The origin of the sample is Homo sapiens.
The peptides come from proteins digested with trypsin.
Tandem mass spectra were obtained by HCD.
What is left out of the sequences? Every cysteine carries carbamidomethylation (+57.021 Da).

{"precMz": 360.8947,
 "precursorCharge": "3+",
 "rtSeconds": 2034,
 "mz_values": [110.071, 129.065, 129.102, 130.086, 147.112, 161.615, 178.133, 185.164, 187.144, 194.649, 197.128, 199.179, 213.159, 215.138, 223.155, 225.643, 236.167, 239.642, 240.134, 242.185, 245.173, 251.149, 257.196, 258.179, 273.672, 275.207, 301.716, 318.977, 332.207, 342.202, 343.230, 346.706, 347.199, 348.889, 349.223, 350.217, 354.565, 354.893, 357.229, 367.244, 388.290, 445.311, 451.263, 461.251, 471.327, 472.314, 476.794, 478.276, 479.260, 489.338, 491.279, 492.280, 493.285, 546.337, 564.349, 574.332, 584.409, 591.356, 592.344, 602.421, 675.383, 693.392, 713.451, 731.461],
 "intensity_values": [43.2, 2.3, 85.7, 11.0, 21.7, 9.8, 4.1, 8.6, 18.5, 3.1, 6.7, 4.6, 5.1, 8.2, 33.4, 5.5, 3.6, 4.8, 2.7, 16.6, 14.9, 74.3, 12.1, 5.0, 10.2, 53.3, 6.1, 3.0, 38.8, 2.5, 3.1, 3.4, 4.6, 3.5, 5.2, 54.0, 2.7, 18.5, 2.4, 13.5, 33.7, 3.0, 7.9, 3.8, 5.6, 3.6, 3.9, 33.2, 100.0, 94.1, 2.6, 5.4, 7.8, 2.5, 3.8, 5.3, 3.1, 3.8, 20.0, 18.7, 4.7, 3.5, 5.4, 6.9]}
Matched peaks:
ion	m/z
y1 +K	147.112
y2 +K	275.207
y3 +I	388.290
y3(2+)	194.649
y4 +T	489.338
y4(2+)	245.173
y5 +I	602.421
y5(2+)	301.716
y6 +Q(+0.98)	731.461
y8(2+) +LV	472.314
b2 +HL	251.149
b3 +V	350.217
b4 +Q(+0.98)	479.260
b4(2+)	240.134
b5 +I	592.344
b6 +T	693.392
b6(2+)	347.199
y1-H2O	129.102
y1-NH3	130.086
y2-H2O	257.196
y2-NH3	258.179
y4-H2O	471.327
y4-H2O(2+)	236.167
y5-H2O	584.409
y6-H2O	713.451
y6-H2O(2+)	357.229
b3-H2O	332.207
b4-H2O	461.251
b5-H2O	574.332
b6-H2O	675.383
a2	223.155
a4	451.263
a5	564.349
precursor-H2O(3+)	354.893
internal LV-CO	185.164
internal IT-CO	187.144
internal IT-H2O	197.128
internal LV	213.159
internal IT	215.138
internal IK	242.185
internal LVQ(+0.98)	342.202
immonium H	110.071
Suggested sequence: HLVQ(+0.98)ITIKK (prob. 99%)
PTMs: deamidation on Q4 | Molecular formula: C50H89N13O13 | Calculated monoisotopic mass: 1079.6703 Da | Backbone bonds with an ion: 8 of 8 | From protein: Translation initiation factor IF-3, mitochondrial (MTIF3, Q9H2K0) | Organism: Homo sapiens